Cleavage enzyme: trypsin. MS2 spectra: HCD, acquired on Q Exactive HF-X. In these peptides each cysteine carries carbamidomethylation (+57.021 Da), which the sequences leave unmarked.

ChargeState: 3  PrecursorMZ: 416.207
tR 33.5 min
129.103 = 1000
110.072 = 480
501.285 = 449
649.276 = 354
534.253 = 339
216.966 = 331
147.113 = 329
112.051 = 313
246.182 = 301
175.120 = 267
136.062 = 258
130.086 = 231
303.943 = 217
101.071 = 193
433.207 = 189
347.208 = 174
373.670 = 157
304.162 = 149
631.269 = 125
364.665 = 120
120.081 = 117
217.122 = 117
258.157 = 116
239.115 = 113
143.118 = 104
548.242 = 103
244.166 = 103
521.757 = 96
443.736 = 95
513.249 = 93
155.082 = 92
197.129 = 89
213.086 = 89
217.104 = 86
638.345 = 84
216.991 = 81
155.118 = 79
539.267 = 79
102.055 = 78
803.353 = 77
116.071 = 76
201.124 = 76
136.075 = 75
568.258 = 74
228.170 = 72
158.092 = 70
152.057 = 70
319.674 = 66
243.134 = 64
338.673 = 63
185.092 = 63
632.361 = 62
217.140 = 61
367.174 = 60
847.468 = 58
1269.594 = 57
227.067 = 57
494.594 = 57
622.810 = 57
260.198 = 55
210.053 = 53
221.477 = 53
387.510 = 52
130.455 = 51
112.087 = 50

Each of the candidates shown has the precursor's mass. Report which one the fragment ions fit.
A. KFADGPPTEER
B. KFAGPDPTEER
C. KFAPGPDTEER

KFAPGPDTEER, listed as C.

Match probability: 0.99
Ion assignments: 175.120: y1, 304.162: y2, 433.207: y3, 217.104: y3(2+), 534.253: y4, 649.276: y5, 373.670: y6(2+), 803.353: y7, 347.208: b3, 501.285: b5, 158.092: y1-NH3, 631.269: y5-H2O, 364.665: y6-H2O(2+), 258.157: b2-H2O, 102.055: imm E, 112.087: imm R-NH3, 120.081: imm F